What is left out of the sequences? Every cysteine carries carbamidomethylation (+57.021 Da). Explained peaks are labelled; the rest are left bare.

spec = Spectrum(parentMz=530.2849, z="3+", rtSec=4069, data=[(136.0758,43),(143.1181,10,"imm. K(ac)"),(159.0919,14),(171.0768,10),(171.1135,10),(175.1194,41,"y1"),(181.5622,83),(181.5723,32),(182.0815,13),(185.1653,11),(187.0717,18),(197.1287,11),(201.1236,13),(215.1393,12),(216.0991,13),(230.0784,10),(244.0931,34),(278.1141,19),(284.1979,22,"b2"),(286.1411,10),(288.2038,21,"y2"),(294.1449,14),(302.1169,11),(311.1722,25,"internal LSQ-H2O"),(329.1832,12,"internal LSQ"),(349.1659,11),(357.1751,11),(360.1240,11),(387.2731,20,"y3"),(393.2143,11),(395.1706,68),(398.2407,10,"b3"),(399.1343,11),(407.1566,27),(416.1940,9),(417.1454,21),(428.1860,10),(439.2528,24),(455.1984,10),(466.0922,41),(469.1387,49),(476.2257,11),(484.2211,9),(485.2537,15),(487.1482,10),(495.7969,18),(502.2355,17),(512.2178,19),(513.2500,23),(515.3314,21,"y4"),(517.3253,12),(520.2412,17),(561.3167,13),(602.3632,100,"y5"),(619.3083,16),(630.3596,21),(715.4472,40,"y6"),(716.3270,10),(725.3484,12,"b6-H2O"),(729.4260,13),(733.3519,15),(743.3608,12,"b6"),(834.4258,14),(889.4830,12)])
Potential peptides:
1. IK(+42.01)NEESMLSQVLR (good)
Elemental formula: C67H117N19O23S; Calculated mass: 1587.8290 Da; Bond coverage: 9 of 12; Precursor neutral mass: 1587.833 Da; Order taken from the database: I1-K2, E4-S6

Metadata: Sample source (organism): Saccharomyces cerevisiae. Protease for the digest: trypsin. The fragmentation method was HCD, and the measurements were made on Orbitrap Eclipse.